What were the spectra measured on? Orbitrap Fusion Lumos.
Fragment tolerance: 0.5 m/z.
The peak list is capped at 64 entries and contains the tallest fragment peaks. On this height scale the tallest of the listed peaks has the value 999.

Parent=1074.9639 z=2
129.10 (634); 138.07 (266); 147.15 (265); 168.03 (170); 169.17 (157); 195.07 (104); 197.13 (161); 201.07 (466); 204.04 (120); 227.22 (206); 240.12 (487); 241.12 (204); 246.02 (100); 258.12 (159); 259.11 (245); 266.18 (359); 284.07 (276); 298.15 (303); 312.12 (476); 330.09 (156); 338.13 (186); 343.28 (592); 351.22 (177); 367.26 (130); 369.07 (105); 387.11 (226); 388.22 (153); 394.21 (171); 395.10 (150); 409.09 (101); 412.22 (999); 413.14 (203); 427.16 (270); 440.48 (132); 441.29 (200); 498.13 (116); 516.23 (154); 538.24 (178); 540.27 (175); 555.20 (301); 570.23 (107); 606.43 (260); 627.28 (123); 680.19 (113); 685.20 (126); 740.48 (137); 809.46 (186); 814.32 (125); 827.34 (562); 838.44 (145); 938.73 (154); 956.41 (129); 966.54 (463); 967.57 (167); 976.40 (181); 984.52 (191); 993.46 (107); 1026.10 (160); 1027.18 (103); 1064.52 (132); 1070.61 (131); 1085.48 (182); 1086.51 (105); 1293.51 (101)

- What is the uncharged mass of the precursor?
  2147.913 Da, found by subtracting 1.00728 from the m/z and multiplying the difference by 2.

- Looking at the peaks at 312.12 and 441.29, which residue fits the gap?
  The residue mass of glutamate (E) is 129.04, which matches the gap of 129.17.

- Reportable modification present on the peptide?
  Yes, it has dehydration on the N-terminus and phosphorylation on S15.

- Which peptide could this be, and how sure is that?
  {"[Dehydrated]-EEAEEKEEEPEAEKS[Phospho]PVK": "firm, 99%"}

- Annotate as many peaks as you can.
    412.22 y4-H3PO4
  129.10 y1-H2O
  343.28 y3
  827.34 b7
  312.12 b3
  966.54 y9-H3PO4
  284.07 a3
  147.15 y1
  241.12 b2
  413.14 y4-H3PO4 iso1
  441.29 b4
  1085.48 b9
  1026.10 precursor-H3PO4 2+
  838.44 y7
  740.48 y7-H3PO4
  1064.52 y9
  956.41 b8
  570.23 b5
  1086.51 b9 iso1
  1293.51 b11-H2O

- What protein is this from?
  Neurofilament medium polypeptide (Nefm, P08553), residues 488 to 505.

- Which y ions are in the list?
  y1, y3, y7 and y9.

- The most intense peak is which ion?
  m/z 412.22 is due to y4-H3PO4, that is, the last 4 residues (SPVK), charge 1+ after loss of phosphoric acid.

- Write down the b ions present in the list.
  b2, b3, b4, b5, b7, b8 and b9.